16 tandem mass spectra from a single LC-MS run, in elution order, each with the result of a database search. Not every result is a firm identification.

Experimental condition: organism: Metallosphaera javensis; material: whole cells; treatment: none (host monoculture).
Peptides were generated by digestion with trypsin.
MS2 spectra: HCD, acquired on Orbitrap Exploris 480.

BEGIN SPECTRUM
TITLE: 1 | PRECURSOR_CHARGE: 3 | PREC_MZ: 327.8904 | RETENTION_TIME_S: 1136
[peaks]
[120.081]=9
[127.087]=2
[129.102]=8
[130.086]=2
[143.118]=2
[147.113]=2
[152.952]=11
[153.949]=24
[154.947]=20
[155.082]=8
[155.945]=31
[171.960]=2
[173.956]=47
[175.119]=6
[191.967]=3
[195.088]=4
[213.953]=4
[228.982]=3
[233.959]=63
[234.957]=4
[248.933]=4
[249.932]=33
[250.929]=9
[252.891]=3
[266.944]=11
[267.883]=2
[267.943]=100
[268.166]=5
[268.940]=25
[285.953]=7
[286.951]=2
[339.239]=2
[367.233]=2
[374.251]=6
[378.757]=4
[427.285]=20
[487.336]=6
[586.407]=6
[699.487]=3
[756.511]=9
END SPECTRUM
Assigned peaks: 175.119: y1; 374.251: y3; 378.757: y7^2; 427.285: y8^2; 487.336: y4; 586.407: y5; 699.487: y6; 756.511: y7
What it could be:
1) KPGLVIGK[Methyl]R (0.40)
Precursor neutral mass: 980.649 Da

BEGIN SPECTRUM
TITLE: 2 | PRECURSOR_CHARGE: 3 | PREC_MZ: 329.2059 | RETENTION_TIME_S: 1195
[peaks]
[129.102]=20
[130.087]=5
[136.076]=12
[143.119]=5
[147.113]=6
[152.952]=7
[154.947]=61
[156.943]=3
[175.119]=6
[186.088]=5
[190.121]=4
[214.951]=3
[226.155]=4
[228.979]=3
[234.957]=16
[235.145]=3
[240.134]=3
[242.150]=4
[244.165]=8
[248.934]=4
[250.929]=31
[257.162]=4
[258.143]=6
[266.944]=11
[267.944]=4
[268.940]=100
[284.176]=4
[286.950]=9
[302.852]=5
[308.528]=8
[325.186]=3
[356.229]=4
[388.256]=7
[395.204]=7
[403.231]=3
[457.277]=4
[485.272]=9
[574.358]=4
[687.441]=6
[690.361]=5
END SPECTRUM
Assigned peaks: 129.102: y1-18; 130.087: y1-17; 147.113: y1; 257.162: y2-18; 258.143: y2-17; 356.229: b3; 388.256: y3; 457.277: a4; 485.272: b4
What it could be:
1) K[Methyl]VNELIQK (0.35)
Precursor neutral mass: 984.596 Da

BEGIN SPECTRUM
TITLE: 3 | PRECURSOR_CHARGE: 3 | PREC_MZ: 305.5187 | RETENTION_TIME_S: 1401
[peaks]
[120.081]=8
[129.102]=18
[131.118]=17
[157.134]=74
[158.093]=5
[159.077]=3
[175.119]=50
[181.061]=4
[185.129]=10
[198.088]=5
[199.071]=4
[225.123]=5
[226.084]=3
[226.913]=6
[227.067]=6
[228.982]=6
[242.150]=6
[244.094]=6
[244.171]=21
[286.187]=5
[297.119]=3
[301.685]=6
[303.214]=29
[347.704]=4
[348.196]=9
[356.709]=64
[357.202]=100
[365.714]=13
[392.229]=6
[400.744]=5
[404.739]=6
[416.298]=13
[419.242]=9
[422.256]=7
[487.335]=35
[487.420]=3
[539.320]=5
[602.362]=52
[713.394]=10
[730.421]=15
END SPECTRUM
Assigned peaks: none
What it could be: unassigned
Precursor neutral mass: 913.534 Da

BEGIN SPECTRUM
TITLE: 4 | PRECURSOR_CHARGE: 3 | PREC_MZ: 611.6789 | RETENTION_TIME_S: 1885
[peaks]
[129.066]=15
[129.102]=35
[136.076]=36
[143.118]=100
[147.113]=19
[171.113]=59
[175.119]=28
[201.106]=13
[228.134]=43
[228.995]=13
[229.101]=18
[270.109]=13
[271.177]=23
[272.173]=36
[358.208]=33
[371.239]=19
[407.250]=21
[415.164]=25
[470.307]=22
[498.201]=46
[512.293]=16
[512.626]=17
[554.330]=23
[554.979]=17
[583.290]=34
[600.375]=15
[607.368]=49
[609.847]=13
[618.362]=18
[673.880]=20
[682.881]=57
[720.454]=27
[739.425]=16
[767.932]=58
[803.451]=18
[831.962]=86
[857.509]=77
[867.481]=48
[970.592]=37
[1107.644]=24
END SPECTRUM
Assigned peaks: none
What it could be: none found
Precursor neutral mass: 1832.015 Da

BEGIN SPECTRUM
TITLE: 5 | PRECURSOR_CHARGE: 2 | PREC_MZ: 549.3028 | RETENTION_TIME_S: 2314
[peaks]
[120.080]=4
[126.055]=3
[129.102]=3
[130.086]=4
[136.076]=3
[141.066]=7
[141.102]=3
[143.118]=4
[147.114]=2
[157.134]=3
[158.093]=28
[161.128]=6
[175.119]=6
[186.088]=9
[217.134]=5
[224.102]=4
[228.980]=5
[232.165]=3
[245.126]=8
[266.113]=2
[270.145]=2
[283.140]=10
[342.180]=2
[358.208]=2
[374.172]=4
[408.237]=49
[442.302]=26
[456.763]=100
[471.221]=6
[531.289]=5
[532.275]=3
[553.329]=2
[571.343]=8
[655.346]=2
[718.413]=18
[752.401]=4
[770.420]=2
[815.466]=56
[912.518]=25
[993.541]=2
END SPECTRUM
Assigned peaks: none
What it could be: no confident match
Precursor neutral mass: 1096.591 Da

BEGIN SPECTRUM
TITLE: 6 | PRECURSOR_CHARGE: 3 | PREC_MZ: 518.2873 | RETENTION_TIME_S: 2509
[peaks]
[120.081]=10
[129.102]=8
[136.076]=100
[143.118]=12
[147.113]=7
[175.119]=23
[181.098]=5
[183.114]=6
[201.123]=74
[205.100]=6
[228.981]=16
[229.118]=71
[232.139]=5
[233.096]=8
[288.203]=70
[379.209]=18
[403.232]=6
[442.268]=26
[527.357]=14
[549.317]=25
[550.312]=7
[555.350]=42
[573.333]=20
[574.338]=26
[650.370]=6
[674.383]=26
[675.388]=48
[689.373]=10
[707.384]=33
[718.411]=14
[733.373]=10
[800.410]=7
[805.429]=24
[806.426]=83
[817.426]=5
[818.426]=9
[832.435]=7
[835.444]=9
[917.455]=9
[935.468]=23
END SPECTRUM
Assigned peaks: 120.081: Imm-F; 136.076: Imm-Y; 175.119: y1; 232.139: y2; 379.209: y3; 442.268: b4; 527.357: a5; 549.317: y5; 555.350: b5; 650.370: y6; 689.373: y7-18; 707.384: y7; 718.411: b6; 817.426: y8-18; 818.426: y8-17; 835.444: y8
What it could be:
1) K[Methyl]VAEIYQGTGIFGR (0.80)
2) KVAE[Methyl]IYQGTGIFGR (0.10)
The fragments leave the site open.
Precursor neutral mass: 1551.840 Da

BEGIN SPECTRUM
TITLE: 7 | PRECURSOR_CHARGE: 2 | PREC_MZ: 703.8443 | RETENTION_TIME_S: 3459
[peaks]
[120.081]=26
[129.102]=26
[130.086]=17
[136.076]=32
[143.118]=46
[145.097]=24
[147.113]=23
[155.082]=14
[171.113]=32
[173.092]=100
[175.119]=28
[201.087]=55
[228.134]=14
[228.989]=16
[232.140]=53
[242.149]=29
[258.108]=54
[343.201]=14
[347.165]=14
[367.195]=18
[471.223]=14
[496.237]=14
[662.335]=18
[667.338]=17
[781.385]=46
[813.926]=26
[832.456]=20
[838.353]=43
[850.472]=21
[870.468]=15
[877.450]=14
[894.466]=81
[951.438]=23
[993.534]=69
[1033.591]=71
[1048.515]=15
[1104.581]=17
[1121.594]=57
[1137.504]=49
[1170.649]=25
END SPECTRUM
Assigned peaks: none
What it could be: unknown
Precursor neutral mass: 1405.674 Da

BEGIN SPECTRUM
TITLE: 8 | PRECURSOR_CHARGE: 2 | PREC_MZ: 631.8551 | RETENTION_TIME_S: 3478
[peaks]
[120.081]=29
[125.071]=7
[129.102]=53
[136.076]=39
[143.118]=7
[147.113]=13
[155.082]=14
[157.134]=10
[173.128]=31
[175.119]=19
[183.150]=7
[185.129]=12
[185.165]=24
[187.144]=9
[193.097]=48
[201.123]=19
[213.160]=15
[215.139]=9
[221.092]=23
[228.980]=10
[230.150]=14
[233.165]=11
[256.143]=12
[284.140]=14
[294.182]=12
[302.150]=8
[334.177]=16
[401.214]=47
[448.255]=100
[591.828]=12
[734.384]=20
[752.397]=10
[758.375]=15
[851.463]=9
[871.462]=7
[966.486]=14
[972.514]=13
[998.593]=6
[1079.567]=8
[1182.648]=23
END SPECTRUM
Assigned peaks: none
What it could be: no confident match
Precursor neutral mass: 1261.696 Da

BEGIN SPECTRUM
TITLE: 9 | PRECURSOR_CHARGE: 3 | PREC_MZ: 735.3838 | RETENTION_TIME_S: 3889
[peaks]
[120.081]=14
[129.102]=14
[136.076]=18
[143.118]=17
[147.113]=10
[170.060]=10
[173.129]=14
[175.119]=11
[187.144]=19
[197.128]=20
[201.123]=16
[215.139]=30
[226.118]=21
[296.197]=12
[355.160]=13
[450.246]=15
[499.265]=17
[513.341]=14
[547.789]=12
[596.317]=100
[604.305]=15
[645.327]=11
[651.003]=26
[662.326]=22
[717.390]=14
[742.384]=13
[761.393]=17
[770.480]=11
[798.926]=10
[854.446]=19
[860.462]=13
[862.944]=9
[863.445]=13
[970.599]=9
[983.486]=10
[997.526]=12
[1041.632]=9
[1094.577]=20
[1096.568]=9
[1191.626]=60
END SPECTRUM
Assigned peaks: 120.081: Imm-F; 173.129: int. TV-28; 175.119: y1; 187.144: a2; 197.128: b2-18; 201.123: int. TV; 215.139: b2; 296.197: b3-18; 450.246: y4; 499.265: y9^2; 547.789: y10^2; 596.317: y11^2; 662.326: y6; 761.393: y7; 860.462: y8; 997.526: y9; 1094.577: y10; 1191.626: y11
What it could be:
1) LTVEDN[Deamidated]GIGIPPHVVPDAFGR (0.80)
Precursor neutral mass: 2203.130 Da

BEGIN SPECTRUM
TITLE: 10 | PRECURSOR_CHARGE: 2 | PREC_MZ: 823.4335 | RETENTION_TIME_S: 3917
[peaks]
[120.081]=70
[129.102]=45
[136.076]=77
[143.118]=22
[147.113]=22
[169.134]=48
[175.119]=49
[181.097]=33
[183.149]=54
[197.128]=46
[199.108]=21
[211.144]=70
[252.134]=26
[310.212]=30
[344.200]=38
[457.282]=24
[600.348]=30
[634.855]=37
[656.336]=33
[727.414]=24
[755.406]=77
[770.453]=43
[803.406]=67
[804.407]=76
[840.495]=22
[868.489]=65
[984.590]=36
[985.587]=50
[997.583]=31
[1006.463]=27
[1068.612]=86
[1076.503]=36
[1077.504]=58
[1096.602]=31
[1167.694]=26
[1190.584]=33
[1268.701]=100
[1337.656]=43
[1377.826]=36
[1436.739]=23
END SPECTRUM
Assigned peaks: 120.081: Imm-F; 175.119: y1; 183.149: a2; 211.144: b2; 310.212: b3; 344.200: int. PVF; 457.282: b4; 803.406: y7; 1076.503: y10
What it could be:
1) IPVFIASDPTGEFPR (0.85)
Precursor neutral mass: 1644.852 Da
Residues whose order the peaks leave open: I1-P2, A6-D8, P9-P14

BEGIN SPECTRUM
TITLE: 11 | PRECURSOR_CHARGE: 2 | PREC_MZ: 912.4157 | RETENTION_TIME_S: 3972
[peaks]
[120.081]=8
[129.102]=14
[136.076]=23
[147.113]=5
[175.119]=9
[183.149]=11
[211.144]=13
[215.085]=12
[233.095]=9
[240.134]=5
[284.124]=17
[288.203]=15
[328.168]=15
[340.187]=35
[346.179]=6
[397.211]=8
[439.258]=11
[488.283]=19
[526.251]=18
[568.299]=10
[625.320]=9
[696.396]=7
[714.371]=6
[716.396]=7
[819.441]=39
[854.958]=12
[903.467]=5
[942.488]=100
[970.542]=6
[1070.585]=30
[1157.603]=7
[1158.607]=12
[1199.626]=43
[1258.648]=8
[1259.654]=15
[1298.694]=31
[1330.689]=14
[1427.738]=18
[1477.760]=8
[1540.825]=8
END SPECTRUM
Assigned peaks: 120.081: Imm-F; 129.102: y1-18; 136.076: Imm-Y; 147.113: y1
What it could be:
1) LGYSEELDGFFSEMAK with an M+1 precursor (0.50)
Precursor neutral mass: 1822.817 Da (M+1 peak)

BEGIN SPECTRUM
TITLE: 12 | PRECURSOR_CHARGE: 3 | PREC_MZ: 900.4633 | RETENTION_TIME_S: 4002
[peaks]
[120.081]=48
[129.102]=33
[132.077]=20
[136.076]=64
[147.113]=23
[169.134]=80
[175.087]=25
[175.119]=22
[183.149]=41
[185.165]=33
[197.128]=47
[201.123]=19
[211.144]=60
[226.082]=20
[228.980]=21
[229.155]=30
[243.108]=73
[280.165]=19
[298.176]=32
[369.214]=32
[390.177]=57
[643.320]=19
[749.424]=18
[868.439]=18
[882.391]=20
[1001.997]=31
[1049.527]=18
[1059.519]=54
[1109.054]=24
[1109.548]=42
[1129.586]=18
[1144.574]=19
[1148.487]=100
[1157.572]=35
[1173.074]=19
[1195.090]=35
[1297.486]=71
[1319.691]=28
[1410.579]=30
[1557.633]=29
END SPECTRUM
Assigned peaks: 120.081: Imm-F; 129.102: y1-18; 147.113: y1; 183.149: a2; 211.144: b2; 229.155: y2-17; 1129.586: b12; 1144.574: y22^2; 1195.090: y23^2
What it could be:
1) IPVTSVDGFVGGEHGEDAVVLWSTVK with an M+1 precursor (0.60)
Precursor neutral mass: 2698.368 Da (M+1 peak)

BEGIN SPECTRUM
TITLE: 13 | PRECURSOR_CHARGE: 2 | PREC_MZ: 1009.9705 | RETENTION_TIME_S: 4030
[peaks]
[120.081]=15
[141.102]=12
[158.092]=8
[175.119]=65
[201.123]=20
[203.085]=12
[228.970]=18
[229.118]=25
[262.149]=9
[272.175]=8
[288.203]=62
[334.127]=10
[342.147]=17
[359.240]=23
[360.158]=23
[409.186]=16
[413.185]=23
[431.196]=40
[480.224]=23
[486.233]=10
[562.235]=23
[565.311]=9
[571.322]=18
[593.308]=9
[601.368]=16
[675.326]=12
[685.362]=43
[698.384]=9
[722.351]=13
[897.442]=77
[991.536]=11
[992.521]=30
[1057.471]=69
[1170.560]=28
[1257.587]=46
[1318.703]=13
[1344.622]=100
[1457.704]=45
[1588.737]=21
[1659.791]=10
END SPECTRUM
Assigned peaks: none
What it could be: no peptide assigned
Precursor neutral mass: 2017.926 Da

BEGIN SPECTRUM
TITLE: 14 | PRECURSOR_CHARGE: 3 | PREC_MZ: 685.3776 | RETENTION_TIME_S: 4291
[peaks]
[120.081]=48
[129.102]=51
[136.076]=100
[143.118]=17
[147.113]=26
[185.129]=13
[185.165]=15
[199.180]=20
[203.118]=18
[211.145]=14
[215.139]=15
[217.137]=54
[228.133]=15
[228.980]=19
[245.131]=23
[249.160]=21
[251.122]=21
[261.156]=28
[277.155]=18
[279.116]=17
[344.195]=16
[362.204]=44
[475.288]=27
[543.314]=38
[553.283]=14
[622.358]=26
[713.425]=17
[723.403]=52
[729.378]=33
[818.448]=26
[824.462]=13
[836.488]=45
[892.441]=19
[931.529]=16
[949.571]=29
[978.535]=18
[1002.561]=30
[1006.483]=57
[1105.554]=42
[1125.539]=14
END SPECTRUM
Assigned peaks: 129.102: y1-18; 136.076: Imm-Y; 147.113: y1; 228.133: int. QV; 249.160: int. YL-28; 261.156: y2; 277.155: int. YL; 362.204: y6^2; 475.288: y8^2; 553.283: b9^2; 723.403: y6; 836.488: y7; 949.571: y8; 1006.483: b8; 1105.554: b9
What it could be:
1) K[Methyl]LSEQDYQVLLSYLVNK (0.15)
2) KLSEQD[Methyl]YQVLLSYLVNK (0.15)
3) KLSE[Methyl]QDYQVLLSYLVNK (0.05)
The fragments leave the site open.
Precursor neutral mass: 2053.111 Da

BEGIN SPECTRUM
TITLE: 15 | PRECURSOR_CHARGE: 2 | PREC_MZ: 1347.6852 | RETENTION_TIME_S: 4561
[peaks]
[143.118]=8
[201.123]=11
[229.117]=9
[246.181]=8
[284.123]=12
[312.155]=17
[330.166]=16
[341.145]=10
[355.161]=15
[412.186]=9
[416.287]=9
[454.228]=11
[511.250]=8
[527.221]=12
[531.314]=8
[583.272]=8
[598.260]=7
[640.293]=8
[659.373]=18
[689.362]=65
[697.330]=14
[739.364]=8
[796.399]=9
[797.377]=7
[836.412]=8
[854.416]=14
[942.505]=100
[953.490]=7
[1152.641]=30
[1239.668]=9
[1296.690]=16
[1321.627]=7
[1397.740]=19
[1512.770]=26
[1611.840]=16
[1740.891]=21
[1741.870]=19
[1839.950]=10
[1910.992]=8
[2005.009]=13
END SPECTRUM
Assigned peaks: 201.123: a2; 229.117: b2; 246.181: y2; 284.123: int. PGE; 312.155: b3-18; 330.166: b3; 341.145: int. GPGE; 355.161: int. PGEA; 416.287: y4; 454.228: int. PGEAV; 527.221: int. PWGAD; 531.314: y5; 583.272: int. PGEAVE; 598.260: int. PWGADA; 659.373: y7; 836.412: b9-18; 942.505: y9; 953.490: b10; 1152.641: y11; 1239.668: y12; 1296.690: y13; 1397.740: y14; 1512.770: y15; 1611.840: y16; 1740.891: y17; 1839.950: y18; 1910.992: y19
What it could be:
1) DITIGPGEAVEVDTGSPLPWGADAVVK with an M+1 precursor (0.99)
Precursor neutral mass: 2693.356 Da (M+1 peak)
Residues whose order the peaks leave open: D1-I2, I4-E8, P17-L18, P19-W20, G21-A22, A24-V25, V26-K27

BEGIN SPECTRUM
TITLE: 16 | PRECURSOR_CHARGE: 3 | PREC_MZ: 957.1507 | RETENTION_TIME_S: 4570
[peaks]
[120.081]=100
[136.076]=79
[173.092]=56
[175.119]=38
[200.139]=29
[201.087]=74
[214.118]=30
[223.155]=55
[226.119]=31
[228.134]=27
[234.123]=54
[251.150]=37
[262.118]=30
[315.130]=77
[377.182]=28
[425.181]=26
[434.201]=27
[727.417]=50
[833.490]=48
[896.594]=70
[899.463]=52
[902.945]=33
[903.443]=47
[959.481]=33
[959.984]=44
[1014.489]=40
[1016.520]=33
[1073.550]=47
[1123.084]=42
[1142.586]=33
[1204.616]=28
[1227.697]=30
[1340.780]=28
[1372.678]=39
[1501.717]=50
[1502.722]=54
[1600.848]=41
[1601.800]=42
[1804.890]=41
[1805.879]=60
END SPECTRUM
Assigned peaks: 120.081: Imm-F; 136.076: Imm-Y; 173.092: a2; 175.119: y1; 200.139: int. NL-28; 201.087: b2; 214.118: int. VN; 228.134: int. NL; 234.123: int. NF-28; 262.118: int. NF; 315.130: b3; 377.182: int. YVN; 425.181: int. NFY; 727.417: y5; 899.463: y7; 902.945: y15^2; 903.443: y15^2 13C; 959.481: y16^2; 959.984: y16^2 13C; 1014.489: y8; 1142.586: y9; 1372.678: y11; 1501.717: y12; 1502.722: y12 13C; 1804.890: y15; 1805.879: y15 13C
What it could be:
1) AENFYVNLLGFVETQ[Deamidated]KDGDYLYLR with an M+1 precursor (0.90)
Precursor neutral mass: 2868.430 Da (M+1 peak)
Residues whose order the peaks leave open: A1-E2, F4-L8, G10-V12, T14-Q15, G18-D19, Y20-L23